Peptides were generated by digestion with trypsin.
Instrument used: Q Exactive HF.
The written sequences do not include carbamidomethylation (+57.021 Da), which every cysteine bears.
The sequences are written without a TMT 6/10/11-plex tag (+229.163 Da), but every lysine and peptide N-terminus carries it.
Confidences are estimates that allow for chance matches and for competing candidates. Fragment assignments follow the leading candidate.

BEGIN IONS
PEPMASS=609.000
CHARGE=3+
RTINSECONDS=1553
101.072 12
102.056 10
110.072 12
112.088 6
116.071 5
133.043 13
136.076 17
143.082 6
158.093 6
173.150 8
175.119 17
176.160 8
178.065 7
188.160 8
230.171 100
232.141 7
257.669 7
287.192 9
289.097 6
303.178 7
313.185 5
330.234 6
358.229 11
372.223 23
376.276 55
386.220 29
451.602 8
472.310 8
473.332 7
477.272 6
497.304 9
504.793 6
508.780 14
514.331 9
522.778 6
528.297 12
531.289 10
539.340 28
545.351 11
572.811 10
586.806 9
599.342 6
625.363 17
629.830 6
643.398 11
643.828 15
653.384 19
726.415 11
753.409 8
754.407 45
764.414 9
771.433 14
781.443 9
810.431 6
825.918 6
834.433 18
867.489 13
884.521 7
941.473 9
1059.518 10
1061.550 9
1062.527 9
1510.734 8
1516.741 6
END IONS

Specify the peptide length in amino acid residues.
It has 10 residues.

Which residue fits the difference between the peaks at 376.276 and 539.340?
Subtraction gives 163.064, which matches the residue mass of tyrosine (Y) (163.063).

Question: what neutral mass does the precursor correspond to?
1823.978 Da, obtained as 3 × (m/z − 1.00728).

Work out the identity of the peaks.
101.07	Q immonium
102.06	E immonium
112.09	R-NH3 immonium
133.04	C(cam) immonium
136.08	Y immonium
230.17	whole tag
257.67	b2 2+
289.10	int CQ
313.19	b3-NH3 2+
330.23	a1
358.23	b1
376.28	y1
386.22	b4 2+
497.30	b2-NH3
514.33	b2
522.78	b6 2+
539.34	y2
586.81	b7 2+
625.36	b3-NH3
643.83	b8 2+
653.38	y3
754.41	b4-NH3
764.41	y4-NH3
771.43	b4
781.44	y4
867.49	b5-NH3
884.52	b5
941.47	y5

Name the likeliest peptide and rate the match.
QRQEICQNYK
Conf.: almost certain

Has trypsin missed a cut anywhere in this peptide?
Count: 1. Location: after R2.